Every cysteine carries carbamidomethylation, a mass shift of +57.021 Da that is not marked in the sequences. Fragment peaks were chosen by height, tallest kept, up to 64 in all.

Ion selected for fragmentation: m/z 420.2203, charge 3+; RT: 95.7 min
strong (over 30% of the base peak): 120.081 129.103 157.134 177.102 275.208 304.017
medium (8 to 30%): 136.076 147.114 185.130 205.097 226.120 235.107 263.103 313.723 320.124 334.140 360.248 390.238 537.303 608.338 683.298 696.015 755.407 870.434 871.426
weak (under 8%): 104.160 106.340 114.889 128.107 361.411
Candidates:
  ALGFDFAFDKK - 99%
Modified residues: none
Chemical formula: C61H87N13O16
Theoretical neutral mass: 1257.6394 Da
Share of listed intensity explained: 74%
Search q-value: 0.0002
From protein: Peptidyl-tRNA hydrolase (pth, A0AAI8MMN2)
Residues: 34-44
Measured neutral mass: 1257.639 Da
Order taken from the database: A1-L2, G3-F4
Labelled peaks: 120.081 imm F; 129.103 y1-H2O; 147.114 y1; 157.134 a2; 177.102 internal-GF-CO; 185.130 b2; 205.097 internal-GF; 235.107 internal-FD-CO; 263.103 internal-FD; 275.208 y2; 320.124 internal-GFD; 334.140 internal-DFA; 390.238 y3; 537.303 y4; 608.338 y5; 755.407 y6; 870.434 y7

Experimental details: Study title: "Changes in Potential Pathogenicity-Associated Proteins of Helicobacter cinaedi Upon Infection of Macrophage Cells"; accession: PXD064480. Derived from Helicobacter cinaedi CCUG 18818 = ATCC BAA-847. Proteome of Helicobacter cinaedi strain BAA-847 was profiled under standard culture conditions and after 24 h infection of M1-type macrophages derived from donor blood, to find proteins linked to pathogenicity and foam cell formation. Sample conditions: strain: ATCC BAA-847. Cleaved with trypsin. The mass spectrometer was Q Exactive HF.